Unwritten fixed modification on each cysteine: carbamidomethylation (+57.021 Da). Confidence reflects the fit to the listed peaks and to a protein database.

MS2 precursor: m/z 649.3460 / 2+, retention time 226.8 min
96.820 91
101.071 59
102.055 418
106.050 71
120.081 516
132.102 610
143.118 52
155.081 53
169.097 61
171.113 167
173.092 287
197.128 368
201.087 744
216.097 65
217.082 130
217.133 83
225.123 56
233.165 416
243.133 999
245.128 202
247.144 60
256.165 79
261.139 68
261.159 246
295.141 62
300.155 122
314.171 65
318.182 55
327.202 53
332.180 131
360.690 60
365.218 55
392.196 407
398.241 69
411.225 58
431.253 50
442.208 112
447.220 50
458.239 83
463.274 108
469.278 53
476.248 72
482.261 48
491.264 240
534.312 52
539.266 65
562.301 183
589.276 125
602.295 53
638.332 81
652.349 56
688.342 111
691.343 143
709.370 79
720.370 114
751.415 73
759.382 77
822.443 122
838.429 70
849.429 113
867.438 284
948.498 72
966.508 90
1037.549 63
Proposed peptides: {"FLSQPFFVAEI": "very strong, 99%"}
Formula: C65H92N12O16; Theoretical neutral mass: 1296.6754 Da; Precursor error: +1.6 ppm; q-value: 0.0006; Measured neutral mass: 1296.677 Da; Termini: one end was not made by the enzyme; Residues the ladder does not order: F1-L2, S3-Q4, P5-F6
Identified fragments:
- 243.133: y2-H2O+
- 201.087: int(AE)
- 132.102: y1+
- 120.081: immonium F
- 102.055: immonium E
- 233.165: a2+
- 392.196: int(PFF)
- 173.092: int(AE-CO)
- 867.438: b7+
- 261.159: b2+
- 491.264: int(PFFV)
- 245.128: int(PF)
- 562.301: int(PFFVA)
- 171.113: int(VA)
- 691.343: int(PFFVAE)
- 332.180: y3+
- 822.443: y7+
- 300.155: int(VAE)
- 720.370: b6+
- 849.429: b7-H2O+
- 966.508: b8+
- 217.133: int(PF-CO)
- 458.239: b4-H2O+
- 476.248: b4+
- 948.498: b8-H2O+
- 261.139: y2+
- 216.097: int(SQ)
- 314.171: y3-H2O+
- 1037.549: b9+
- 295.141: int(FF)
- 247.144: int(FV)
- 101.071: immonium Q
- 318.182: int(FVA)
- 143.118: int(VA-CO)
- 431.253: y4+
- 447.220: int(FVAE)

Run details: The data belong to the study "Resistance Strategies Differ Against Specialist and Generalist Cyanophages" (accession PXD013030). Sample conditions: organism: Synechococcus; treatment: uninfected. The enzyme used for digestion was trypsin. The spectra come from Q Exactive, and fragmentation was by HCD.